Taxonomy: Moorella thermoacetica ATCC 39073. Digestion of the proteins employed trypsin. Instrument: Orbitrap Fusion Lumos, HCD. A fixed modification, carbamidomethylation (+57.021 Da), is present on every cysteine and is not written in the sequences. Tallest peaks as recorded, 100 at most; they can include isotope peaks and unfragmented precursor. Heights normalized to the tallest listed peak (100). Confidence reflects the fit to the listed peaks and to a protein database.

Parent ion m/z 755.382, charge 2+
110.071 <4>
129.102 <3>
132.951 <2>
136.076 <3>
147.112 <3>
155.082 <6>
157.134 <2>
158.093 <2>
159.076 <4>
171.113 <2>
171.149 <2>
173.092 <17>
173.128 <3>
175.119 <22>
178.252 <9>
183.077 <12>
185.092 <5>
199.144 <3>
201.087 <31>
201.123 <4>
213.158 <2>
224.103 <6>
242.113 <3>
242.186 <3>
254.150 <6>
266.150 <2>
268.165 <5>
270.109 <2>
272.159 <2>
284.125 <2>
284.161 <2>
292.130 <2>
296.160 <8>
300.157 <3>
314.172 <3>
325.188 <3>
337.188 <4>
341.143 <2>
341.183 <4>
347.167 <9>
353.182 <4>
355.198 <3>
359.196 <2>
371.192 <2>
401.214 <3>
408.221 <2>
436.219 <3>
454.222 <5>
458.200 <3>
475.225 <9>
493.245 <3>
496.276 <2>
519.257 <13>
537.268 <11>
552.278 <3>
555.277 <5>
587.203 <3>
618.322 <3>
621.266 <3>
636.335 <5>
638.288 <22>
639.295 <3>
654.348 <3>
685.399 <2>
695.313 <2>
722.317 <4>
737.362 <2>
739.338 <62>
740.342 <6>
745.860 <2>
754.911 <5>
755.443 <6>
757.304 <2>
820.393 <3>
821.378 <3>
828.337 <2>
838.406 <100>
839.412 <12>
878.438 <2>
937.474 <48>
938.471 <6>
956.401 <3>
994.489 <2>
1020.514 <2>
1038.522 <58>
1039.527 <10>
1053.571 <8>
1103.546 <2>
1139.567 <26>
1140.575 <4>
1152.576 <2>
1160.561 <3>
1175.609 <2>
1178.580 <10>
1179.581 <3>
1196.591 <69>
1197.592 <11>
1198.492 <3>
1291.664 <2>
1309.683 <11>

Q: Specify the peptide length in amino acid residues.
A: Peptide length = 14 residues.

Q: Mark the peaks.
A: 136.076: imm. Y | 158.093: y1-NH3 | 159.076: int GT | 171.113: int LG | 171.149: int VV-CO | 173.092: a2 | 173.128: int TV-CO | 175.119: y1 | 183.077: b2-H2O | 199.144: int VV | 201.087: b2 | 201.123: int TV | 254.150: int LGT-H2O | 272.159: int LGT | 292.130: int YQ | 296.160: b3-H2O | 314.172: b3 | 347.167: y3 | 353.182: b4-H2O | 371.192: b4 | 458.200: y4-NH3 | 475.225: y4 | 555.277: b6-H2O | 621.266: y5-NH3 | 638.288: y5 | 639.295: y5 iso1 | 654.348: b7-H2O | 722.317: y6-NH3 | 739.338: y6 | 740.342: y6 iso1 | 820.393: y7-H2O | 821.378: y7-NH3 | 838.406: y7 | 839.412: y7 iso1 | 937.474: y8 | 938.471: y8 iso1 | 1020.514: y9-H2O | 1038.522: y9 | 1039.527: y9 iso1 | 1139.567: y10 | 1140.575: y10 iso1 | 1178.580: y11-H2O | 1179.581: y11-H2O iso1 | 1196.591: y11 | 1197.592: y11 iso1 | 1291.664: y12-H2O | 1309.683: y12

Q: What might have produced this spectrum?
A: EALGTTVVTYQGDR, probability 99%

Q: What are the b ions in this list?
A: b2, b3 and b4.